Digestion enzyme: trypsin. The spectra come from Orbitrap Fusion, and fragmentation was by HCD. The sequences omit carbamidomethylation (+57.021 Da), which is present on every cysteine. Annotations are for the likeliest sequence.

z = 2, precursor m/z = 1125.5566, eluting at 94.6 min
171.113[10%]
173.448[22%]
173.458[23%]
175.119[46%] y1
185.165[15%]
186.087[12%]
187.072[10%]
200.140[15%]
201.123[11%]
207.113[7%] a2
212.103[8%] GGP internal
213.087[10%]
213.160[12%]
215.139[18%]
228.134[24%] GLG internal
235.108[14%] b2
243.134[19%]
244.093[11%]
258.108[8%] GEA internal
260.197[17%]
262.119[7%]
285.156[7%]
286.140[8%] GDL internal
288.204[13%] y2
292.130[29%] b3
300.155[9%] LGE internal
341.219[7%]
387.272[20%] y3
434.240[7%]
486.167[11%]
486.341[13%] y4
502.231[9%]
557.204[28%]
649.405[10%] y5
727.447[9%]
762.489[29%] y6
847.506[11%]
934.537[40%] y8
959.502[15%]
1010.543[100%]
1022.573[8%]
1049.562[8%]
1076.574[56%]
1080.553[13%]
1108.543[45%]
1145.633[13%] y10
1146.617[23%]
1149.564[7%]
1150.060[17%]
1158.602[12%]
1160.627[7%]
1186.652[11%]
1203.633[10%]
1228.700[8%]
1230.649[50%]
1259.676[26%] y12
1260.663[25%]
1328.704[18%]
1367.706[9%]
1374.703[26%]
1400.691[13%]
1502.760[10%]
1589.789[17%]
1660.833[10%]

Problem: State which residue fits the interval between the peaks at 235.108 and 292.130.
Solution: Between the peaks lies a gap of 57.022, matching glycine (G), for which the residue mass is 57.021.

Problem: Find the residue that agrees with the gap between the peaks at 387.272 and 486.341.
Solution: The match is valine (V): gap 99.069, residue mass 99.068.

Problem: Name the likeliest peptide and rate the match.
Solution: YAGLGEASQNGGPNGDLYVVIR - very high, 99%